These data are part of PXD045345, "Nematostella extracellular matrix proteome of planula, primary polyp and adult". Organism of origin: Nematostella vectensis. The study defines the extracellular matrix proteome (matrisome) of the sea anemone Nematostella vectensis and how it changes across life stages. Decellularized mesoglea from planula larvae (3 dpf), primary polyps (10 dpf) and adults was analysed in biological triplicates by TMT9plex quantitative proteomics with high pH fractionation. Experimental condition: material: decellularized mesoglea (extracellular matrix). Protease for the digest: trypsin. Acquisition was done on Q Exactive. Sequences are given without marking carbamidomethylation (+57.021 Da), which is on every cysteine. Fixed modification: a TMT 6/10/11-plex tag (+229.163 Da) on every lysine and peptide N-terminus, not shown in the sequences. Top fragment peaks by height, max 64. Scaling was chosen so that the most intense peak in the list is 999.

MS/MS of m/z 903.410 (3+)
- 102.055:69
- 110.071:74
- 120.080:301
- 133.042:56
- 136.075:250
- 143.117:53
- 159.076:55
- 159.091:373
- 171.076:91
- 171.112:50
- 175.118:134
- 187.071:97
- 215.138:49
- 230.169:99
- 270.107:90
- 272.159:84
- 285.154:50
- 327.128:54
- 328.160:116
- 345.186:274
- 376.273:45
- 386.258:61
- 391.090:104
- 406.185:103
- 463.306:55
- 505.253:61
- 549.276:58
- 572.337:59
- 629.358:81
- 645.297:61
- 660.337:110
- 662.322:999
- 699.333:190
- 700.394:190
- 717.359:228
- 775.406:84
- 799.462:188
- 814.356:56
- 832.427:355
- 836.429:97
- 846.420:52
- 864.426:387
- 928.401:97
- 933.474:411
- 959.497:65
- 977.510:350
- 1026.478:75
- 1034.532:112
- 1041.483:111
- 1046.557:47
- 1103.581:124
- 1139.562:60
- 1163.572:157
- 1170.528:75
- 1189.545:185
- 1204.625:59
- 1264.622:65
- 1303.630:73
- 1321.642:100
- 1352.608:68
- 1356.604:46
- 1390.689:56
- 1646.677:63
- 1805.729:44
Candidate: GVWGAVCDDYWELNDGHVACR (confidence 99%)
Intensity explained: 33%
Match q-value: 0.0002
Protein match: Deleted in malignant brain tumors 1 protein-like (NEMVEDRAFT_v1g199744, A7RNK2)
Residues the ladder does not order: G1-V2, G16-H17, A19-C20
Peak identities:
- 102.055:69 imm. E
- 110.071:74 imm. H
- 120.080:301 ?
- 133.042:56 imm. C(cam)
- 136.075:250 imm. Y
- 143.117:53 ?
- 159.076:55 ?
- 159.091:373 imm. W
- 171.076:91 ?
- 171.112:50 ?
- 175.118:134 y1+
- 187.071:97 ?
- 215.138:49 ?
- 230.169:99 tag ion
- 270.107:90 ?
- 272.159:84 ?
- 285.154:50 ?
- 327.128:54 ?
- 328.160:116 ?
- 345.186:274 ?
- 376.273:45 ?
- 386.258:61 b2+
- 391.090:104 CDD internal
- 406.185:103 y3+
- 463.306:55 ?
- 505.253:61 y4+
- 549.276:58 ?
- 572.337:59 b3+
- 629.358:81 b4+
- 645.297:61 ?
- 660.337:110 ?
- 662.322:999 ?
- 699.333:190 y6+
- 700.394:190 b5+
- 717.359:228 ?
- 775.406:84 ?
- 799.462:188 b6+
- 814.356:56 y7+
- 832.427:355 ?
- 836.429:97 ?
- 846.420:52 ?
- 864.426:387 ?
- 928.401:97 y8+
- 933.474:411 ?
- 959.497:65 b7+
- 977.510:350 ?
- 1026.478:75 ?
- 1034.532:112 ?
- 1041.483:111 y9+
- 1046.557:47 ?
- 1103.581:124 ?
- 1139.562:60 ?
- 1163.572:157 ?
- 1170.528:75 y10+
- 1189.545:185 b9+
- 1204.625:59 ?
- 1264.622:65 ?
- 1303.630:73 ?
- 1321.642:100 ?
- 1352.608:68 b10+
- 1356.604:46 y11+
- 1390.689:56 ?
- 1646.677:63 ?
- 1805.729:44 ?